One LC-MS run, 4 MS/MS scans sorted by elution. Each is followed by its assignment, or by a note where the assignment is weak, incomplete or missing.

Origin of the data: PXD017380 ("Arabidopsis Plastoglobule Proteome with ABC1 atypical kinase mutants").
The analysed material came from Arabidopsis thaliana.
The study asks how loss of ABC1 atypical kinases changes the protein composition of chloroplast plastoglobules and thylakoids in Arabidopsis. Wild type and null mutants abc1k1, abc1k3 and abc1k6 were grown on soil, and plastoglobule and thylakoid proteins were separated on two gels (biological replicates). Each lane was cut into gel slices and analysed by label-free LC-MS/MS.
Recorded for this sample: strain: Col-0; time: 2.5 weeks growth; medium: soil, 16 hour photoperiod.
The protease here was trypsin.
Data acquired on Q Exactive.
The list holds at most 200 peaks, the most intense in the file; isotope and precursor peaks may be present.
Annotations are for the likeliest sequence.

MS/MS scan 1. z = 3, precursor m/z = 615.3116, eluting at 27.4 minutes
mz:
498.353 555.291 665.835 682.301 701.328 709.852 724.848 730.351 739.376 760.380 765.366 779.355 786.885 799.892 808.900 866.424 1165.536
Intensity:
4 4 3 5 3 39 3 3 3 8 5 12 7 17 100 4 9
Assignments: {"682.301": "y5", "779.355": "y6 +P", "1165.536": "y10", "709.852": "y12++ +PR", "760.380": "y13++ +T", "808.900": "y14++ +P", "799.892": "y14-H2O++"}
Shortlist:
1. LNPTPRPTTSPC[+57.0215]FE[+14.0157]GR (30%)
2. LNPTPRPTTSPC[+57.0215]FEGR[+14.0157] (10%)
The fragments leave the site open.

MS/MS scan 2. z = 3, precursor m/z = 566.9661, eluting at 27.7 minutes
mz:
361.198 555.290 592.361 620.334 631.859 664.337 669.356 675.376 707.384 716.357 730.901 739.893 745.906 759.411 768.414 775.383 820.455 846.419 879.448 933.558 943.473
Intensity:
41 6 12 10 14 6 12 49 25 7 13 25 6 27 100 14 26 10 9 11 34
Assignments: {"707.384": "y6", "820.455": "y7 +I", "933.558": "y8 +L", "631.859": "y11++ +GSK[+57.0215]", "675.376": "y12++ +S", "739.893": "y13++ +E", "768.414": "y14++ +G", "730.901": "y13-H2O++", "759.411": "y14-H2O++"}
Shortlist:
1. YGESGSK[+57.0215]LIDMSVKK (70%)

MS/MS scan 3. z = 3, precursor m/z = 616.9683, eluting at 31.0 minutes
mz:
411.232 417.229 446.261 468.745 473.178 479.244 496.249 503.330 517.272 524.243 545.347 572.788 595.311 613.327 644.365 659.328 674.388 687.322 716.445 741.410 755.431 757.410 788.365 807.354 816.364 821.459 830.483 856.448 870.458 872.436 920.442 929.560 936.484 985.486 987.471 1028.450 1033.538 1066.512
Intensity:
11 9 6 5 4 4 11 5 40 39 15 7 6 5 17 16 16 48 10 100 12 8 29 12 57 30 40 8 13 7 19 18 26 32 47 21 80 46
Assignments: {"545.347": "y4", "674.388": "y5 +E", "821.459": "y6 +F", "411.232": "y6++", "936.484": "y7 +D", "468.745": "y7++", "1033.538": "y8 +P", "517.272": "y8++", "687.322": "b6", "816.364": "b7 +E", "1028.450": "b9 +PD", "572.788": "y9-H2O++", "659.328": "a6"}
Shortlist:
1. NRD[-18.0106]GVYEPDFEKLER (35%)

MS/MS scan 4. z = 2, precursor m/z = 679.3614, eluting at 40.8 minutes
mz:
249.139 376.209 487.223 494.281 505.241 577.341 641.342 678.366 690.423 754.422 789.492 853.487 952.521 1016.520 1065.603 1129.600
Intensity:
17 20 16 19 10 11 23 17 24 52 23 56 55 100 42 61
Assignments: {"641.342": "y5", "754.422": "y6 +L", "853.487": "y7 +V", "1016.520": "y8 +M[+31.9898]", "1129.600": "y9 +I", "505.241": "b4", "577.341": "y5-CH4SO", "690.423": "y6-CH4SO", "789.492": "y7-CH4SO", "952.521": "y8-CH4SO", "1065.603": "y9-CH4SO", "487.223": "b4-H2O"}
Shortlist:
1. EVIM[+31.9898]VLM[+15.9949]AYIK (90%)
Formula: C61H104N12O18S2 | Monoisotopic mass: 1356.7033 Da | Explained intensity: 87%